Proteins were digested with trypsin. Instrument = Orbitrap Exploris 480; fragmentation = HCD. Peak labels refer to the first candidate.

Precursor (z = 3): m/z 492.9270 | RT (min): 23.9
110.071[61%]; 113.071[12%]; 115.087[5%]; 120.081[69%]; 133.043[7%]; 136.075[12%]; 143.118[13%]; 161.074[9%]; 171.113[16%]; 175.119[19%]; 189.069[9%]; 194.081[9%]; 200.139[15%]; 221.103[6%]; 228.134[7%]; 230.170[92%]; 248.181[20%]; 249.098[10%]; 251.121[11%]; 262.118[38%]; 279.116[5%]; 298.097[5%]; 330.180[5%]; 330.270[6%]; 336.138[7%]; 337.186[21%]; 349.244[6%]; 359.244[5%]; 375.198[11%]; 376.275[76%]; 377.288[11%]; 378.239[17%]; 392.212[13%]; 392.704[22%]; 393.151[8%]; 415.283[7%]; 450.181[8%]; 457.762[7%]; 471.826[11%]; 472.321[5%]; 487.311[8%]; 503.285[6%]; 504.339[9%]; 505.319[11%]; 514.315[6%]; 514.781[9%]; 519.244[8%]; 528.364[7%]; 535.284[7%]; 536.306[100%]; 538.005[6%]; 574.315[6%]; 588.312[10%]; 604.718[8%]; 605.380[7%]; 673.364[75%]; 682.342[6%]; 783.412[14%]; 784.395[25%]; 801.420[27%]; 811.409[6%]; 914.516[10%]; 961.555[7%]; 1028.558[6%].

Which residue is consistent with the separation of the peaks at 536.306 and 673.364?
The gap equals 137.058 and corresponds to histidine (H), which has a residue mass of 137.059.

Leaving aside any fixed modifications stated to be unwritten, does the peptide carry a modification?
Yes, this peptide has carbamidomethylation on C9 and a TMT 6/10/11-plex tag on K10.

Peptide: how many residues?
A total of 10 residues.

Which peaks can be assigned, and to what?
376.28 y1 +K[+229.1629]
536.31 y2 +C[+57.0215]
673.36 y3 +H
337.19 y3^2
801.42 y4 +Q
914.52 y5 +I
457.76 y5^2
1028.56 y6 +N
514.78 y6^2
588.31 y7^2 +F
682.34 y9^2 +GM
171.11 b2 +LG
359.24 y1-NH3
783.41 y4-H2O
784.40 y4-NH3
392.70 y4-NH3^2
143.12 a2
161.07 int(GM-CO)
189.07 int(GM)
200.14 int(NI-CO)
228.13 int(NI)
251.12 int(MF-CO)
262.12 int(FN)
279.12 int(MF)
298.10 int(HC[+57.0215])
336.14 int(GMF)
450.18 int(GMFN)
110.07 imm H
120.08 imm F
133.04 imm C(cam)
230.17 whole tag

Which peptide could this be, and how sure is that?
1) LGMFNIQHC[+57.0215]K[+229.1629] (confidence 99%)

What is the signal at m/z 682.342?
m/z 682.342 is labelled y9^2, which refers to the last 9 residues (GMFNIQHCK), charge 2+.